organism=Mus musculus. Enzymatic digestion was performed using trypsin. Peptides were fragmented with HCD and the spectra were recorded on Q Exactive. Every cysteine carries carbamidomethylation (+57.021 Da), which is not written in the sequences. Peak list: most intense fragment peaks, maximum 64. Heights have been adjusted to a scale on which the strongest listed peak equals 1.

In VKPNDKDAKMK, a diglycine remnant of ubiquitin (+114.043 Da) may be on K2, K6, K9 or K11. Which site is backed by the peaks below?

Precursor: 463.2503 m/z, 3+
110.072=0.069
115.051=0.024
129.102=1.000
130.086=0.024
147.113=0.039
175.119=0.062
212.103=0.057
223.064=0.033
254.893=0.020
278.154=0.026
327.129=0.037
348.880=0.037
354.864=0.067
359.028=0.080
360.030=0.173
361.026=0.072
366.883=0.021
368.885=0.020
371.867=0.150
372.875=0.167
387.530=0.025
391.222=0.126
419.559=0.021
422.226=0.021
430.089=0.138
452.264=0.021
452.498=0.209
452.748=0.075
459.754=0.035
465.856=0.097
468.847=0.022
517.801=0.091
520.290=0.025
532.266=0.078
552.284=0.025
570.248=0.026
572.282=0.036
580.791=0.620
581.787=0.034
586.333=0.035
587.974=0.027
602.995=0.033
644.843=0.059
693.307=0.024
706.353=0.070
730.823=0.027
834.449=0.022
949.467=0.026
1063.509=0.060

The peptide is VKPNDKDAK(gg)MK, with the modification on K9. The assignment to K9 agrees with y1 at 147.113 and y2 at 278.154, while the assignment to K11 does not. y3 at 520.290 and y5 at 706.353: consistent with K9, not with K6. Checked against y8(2+) at 532.266, y9(2+) at 580.791 and y5 at 706.353: K9 fits, no fit for K2.

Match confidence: 99%
Assignments:
y1: 147.113
y2: 278.154
y3: 520.290
y5: 706.353
y6: 834.449
y7: 949.467
y8: 1063.509
y8(2+): 532.266
y9(2+): 580.791
y9(3+): 387.530
y10(2+): 644.843
y1-H2O: 129.102
y1-NH3: 130.086
y9-NH3(2+): 572.282
int(PND): 327.129
int(PNDKD): 570.248